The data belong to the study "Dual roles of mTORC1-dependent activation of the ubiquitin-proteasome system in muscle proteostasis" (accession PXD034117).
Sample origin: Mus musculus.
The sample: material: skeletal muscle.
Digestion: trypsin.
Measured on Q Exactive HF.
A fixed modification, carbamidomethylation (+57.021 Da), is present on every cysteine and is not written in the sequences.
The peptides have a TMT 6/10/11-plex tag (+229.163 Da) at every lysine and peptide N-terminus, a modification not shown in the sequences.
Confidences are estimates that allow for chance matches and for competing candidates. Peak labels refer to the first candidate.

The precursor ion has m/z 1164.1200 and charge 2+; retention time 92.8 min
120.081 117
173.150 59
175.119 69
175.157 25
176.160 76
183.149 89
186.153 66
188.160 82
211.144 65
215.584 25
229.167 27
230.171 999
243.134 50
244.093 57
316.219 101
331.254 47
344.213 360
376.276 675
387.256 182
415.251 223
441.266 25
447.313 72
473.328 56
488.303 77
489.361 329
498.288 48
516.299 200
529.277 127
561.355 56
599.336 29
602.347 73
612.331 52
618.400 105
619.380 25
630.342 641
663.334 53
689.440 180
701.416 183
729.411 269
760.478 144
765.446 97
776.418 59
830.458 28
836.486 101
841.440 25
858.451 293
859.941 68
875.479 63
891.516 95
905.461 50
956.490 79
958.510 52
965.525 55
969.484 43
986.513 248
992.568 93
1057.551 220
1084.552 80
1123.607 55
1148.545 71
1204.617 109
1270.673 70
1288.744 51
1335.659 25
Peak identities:
- immonium F, 120.081
- tag ion, 230.171
- EI internal, 243.134
- a1, 316.219
- b1, 344.213
- y1, 376.276
- a2, 387.256
- b2, 415.251
- a3, 488.303
- y2, 489.361
- b3-H2O, 498.288
- b3, 516.299
- a4, 602.347
- b4-H2O, 612.331
- y3, 618.400
- b4, 630.342
- y4, 689.440
- a5, 701.416
- b5, 729.411
- y5, 760.478
- a6, 830.458
- b6, 858.451
- y6, 891.516
- b7-NH3, 969.484
- b7, 986.513
- y7, 992.568
- b8, 1057.551
- y8, 1123.607
- b9, 1204.617
- y9, 1270.673
- b10, 1335.659
Sequences that fit: {"NATNVEQAFMTMAAEIK": 0.99}
Mods: only the fixed ones | Theoretical neutral mass: 2326.2067 Da | Precursor mass error: +8.1 ppm | Precursor neutral mass: 2326.225 Da | Stretches of unproven order: none